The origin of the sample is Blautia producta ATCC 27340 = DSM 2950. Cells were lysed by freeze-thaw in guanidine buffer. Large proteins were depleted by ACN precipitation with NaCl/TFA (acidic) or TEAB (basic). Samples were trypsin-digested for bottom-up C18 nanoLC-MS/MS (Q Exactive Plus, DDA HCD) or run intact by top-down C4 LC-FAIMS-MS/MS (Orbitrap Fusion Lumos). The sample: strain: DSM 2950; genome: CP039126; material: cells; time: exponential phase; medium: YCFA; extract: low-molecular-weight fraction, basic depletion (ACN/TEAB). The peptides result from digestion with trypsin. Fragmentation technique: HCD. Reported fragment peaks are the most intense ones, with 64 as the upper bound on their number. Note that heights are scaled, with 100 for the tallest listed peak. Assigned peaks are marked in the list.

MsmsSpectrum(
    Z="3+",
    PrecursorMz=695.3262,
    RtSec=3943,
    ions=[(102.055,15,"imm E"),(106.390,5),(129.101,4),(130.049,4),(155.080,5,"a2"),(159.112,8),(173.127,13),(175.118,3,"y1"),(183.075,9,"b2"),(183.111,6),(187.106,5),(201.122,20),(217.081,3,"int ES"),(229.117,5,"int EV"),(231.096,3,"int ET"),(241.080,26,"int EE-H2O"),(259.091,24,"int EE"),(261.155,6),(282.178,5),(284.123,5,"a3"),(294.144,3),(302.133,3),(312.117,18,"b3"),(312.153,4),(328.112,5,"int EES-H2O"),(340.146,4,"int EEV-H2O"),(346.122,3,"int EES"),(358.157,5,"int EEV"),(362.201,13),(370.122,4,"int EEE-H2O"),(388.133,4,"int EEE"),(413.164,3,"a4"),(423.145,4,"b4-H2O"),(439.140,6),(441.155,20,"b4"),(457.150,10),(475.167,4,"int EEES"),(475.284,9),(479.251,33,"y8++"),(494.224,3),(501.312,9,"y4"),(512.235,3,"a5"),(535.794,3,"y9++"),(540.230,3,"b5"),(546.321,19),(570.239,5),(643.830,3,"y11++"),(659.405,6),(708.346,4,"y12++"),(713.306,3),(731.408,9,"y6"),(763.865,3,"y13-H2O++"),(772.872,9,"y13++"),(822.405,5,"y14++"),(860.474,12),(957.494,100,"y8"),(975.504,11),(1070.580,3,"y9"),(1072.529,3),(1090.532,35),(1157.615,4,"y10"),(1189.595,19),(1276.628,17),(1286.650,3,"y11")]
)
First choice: [Gln->pyro-Glu]-QAEEVEEESIPETEPTKR, 99%
Mods: cyclisation to pyroglutamate on the N-terminus; Formula: C87H138N22O37; Calculated mass: 2082.9593 Da; Matched intensity: 59%; Protein: Phage protein (GXM18_17895, A0ABX6JED9); Protein positions: 35-52; Taxon: Blautia producta; Measured neutral mass: 2082.957 Da
Looks chimeric with: ISVDDSNIALTNK (2+), giving b2 201.122, y2 261.155, y3 362.201, y4 475.284, y5 546.321, y6 659.405, y8 860.474, y9 975.504, y10 1090.532, y11 1189.595, y12 1276.628